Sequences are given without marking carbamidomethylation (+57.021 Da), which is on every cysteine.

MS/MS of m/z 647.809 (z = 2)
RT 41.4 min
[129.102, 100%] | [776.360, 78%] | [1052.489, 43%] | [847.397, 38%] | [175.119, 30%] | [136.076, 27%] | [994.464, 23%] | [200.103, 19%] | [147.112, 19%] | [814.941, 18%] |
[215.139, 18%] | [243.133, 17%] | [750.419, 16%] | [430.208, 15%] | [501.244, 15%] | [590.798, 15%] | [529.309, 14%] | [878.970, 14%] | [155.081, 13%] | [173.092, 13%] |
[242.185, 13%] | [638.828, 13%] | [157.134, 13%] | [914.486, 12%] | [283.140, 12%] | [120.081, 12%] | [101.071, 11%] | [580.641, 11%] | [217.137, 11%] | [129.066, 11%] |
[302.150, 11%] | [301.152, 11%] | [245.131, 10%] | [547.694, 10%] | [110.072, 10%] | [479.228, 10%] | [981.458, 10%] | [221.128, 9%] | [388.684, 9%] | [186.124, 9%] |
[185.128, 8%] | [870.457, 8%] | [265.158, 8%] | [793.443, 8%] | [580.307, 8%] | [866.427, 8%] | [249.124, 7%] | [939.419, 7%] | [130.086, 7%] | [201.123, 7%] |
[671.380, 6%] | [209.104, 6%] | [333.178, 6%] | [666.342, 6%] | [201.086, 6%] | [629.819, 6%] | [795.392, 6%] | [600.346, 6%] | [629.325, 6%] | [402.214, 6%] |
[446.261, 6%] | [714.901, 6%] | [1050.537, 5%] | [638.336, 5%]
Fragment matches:
147.112,y1
479.228,y4
776.360,y7
388.684,y7^2
847.397,y8
994.464,y9
129.066,b2
200.103,b3
301.152,b4
129.102,y1-H2O
130.086,y1-NH3
283.140,b4-H2O
430.208,b5-H2O
501.244,b6-H2O
101.071,a2
120.081,F immonium
Match: GAATFAPAECATK
Confidence in the match: 0.99
Mods: only the fixed ones
Elemental formula: C55H87N15O19S
Explained intensity: 42%
Cleavages seen: 7 of 12
Order taken from the database: G1-A2, P7-E9, C10-T12
Probable co-eluting peptide: LKADAEGYLGEK (2+), giving b2 242.185, y3 333.178, y4 446.261, y6 666.342, y7 795.392, y8 866.427, y9 981.458, y10 1052.489

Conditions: Peptides were produced with trypsin as the protease.